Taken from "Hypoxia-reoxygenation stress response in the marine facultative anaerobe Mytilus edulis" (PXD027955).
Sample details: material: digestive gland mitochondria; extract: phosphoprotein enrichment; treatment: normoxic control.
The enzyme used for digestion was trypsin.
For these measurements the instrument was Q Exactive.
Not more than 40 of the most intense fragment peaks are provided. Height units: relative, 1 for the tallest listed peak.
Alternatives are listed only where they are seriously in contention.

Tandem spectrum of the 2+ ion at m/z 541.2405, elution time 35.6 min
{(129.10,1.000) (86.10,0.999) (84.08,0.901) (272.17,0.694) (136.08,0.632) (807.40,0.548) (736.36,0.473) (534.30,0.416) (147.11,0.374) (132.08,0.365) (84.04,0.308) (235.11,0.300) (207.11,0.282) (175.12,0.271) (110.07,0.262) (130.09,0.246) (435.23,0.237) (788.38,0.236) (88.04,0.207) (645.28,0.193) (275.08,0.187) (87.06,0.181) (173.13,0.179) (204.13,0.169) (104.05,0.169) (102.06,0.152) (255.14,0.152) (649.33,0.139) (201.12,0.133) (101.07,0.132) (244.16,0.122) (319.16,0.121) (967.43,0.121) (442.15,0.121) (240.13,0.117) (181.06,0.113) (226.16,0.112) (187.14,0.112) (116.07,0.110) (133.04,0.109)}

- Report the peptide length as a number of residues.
  Peptide length = 9 residues.

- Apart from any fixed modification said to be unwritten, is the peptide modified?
  Yes. What should be reported: carbamidomethylation on C2.

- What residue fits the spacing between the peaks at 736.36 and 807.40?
  A residue mass of 71.04, that of alanine (A), matches the observed gap of 71.04.

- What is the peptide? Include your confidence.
  NC[+57.0215]ASDVYPR
How sure: 0.99

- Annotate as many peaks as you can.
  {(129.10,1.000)[?] (86.10,0.999)[?] (84.08,0.901)[?] (272.17,0.694)[y2] (136.08,0.632)[immonium Y] (807.40,0.548)[y7] (736.36,0.473)[y6] (534.30,0.416)[y4] (147.11,0.374)[?] (132.08,0.365)[?] (84.04,0.308)[?] (235.11,0.300)[?] (207.11,0.282)[?] (175.12,0.271)[y1] (110.07,0.262)[?] (130.09,0.246)[?] (435.23,0.237)[y3] (788.38,0.236)[?] (88.04,0.207)[immonium D] (645.28,0.193)[?] (275.08,0.187)[b2] (87.06,0.181)[a1] (173.13,0.179)[?] (204.13,0.169)[?] (104.05,0.169)[?] (102.06,0.152)[?] (255.14,0.152)[y2-NH3] (649.33,0.139)[y5] (201.12,0.133)[?] (101.07,0.132)[?] (244.16,0.122)[?] (319.16,0.121)[?] (967.43,0.121)[y8] (442.15,0.121)[?] (240.13,0.117)[?] (181.06,0.113)[?] (226.16,0.112)[?] (187.14,0.112)[?] (116.07,0.110)[?] (133.04,0.109)[immonium C(cam)]}

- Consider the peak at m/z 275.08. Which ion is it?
  m/z 275.08 is identified as b2, representing the first 2 residues (NC), charge 1+.

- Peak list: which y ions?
  y1, y2, y3, y4, y5, y6, y7 and y8.

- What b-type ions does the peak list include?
  b2.